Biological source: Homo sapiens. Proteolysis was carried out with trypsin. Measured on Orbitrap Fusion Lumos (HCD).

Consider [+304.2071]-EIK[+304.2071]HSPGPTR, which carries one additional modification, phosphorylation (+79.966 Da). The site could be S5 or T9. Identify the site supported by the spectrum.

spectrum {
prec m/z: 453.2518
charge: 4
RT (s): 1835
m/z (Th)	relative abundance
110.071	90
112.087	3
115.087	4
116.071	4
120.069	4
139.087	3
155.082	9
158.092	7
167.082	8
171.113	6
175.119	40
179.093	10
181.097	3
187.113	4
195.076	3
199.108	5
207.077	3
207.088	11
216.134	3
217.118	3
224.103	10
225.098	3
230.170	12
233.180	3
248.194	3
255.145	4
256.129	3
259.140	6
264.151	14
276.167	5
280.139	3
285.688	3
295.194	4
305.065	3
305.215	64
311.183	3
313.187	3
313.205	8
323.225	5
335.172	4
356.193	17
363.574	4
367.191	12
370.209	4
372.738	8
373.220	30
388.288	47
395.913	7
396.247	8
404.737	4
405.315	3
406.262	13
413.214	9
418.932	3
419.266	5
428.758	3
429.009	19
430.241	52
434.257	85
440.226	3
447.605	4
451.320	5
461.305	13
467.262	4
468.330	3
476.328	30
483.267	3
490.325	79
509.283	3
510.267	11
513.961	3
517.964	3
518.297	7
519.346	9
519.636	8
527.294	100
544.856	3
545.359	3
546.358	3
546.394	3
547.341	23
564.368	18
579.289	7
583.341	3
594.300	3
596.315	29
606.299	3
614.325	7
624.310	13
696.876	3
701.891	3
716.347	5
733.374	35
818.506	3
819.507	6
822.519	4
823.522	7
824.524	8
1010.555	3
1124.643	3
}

A fit to y3 at 373.220, y4 at 430.241 and y5 at 527.294 is obtained with S5 and not with T9. The site is S5, and the peptide is written [+304.2071]-EIK[+304.2071]HS[+79.9663]PGPTR.

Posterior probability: 99%
What each peak is:
175.119,y1
276.167,y2
373.220,y3
187.113,y3²⁺
430.241,y4
527.294,y5
264.151,y5²⁺
434.257,b1
547.341,b2
490.325,b3²⁺
158.092,y1-NH3
259.140,y2-NH3
356.193,y3-NH3
413.214,y4-NH3
509.283,y5-H2O
510.267,y5-NH3
255.145,y5-H2O²⁺
596.315,y6-H3PO4
733.374,y7-H3PO4
367.191,y7-H3PO4²⁺
583.341,y8-H3PO4²⁺
406.262,a1
519.346,a2
428.758,precursor-H3PO4⁴⁺
155.082,internal PG
171.113,internal PT-CO
181.097,internal PT-H2O
199.108,internal PT
256.129,internal GPT
305.065,internal HS[+79.9663]
546.394,internal IK[+304.2071]
110.071,Imm-H
112.087,Imm-R-NH3
305.215,whole tag